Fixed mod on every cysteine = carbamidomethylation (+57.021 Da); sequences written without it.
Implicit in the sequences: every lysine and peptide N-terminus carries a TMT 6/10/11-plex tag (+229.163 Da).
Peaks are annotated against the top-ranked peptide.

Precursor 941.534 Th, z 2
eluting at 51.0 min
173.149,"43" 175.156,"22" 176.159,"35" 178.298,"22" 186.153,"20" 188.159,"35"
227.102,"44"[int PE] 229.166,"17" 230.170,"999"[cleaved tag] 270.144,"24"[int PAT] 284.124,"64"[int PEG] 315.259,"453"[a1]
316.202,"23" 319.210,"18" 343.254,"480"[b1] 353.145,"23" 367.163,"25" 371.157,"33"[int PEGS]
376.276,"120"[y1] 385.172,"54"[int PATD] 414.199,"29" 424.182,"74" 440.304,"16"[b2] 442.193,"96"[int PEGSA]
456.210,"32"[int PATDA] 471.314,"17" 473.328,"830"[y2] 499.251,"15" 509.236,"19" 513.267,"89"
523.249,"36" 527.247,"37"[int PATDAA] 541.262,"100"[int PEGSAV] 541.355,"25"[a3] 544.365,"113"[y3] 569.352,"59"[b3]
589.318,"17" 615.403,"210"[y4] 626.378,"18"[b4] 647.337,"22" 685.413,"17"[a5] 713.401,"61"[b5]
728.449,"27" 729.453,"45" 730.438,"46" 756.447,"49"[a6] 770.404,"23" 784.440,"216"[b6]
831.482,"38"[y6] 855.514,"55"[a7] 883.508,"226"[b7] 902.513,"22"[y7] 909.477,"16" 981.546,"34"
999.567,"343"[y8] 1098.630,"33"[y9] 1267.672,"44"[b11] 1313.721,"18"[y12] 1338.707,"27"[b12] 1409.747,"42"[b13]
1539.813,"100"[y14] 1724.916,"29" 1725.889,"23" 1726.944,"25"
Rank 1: IPEGSAVPATDAAPK - very strong, 99%
Calculated monoisotopic mass: 1881.0613 Da; Share of listed intensity explained: 85%; Protein match: Septin-9 (Septin9, Q80UG5); Organism: Mus musculus; Observed mass: 1881.053 Da; Order not fixed by the main ion series: T10-D11

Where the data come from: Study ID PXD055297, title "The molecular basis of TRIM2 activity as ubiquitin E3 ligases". The study covers Homo sapiens and Mus musculus. Sample conditions: method: TMT isobaric labelling, high pH reversed-phase fractionation, nanoLC-MS/MS DDA; fraction: fraction 10. Cleavage enzyme: trypsin. Which fragmentation method? HCD.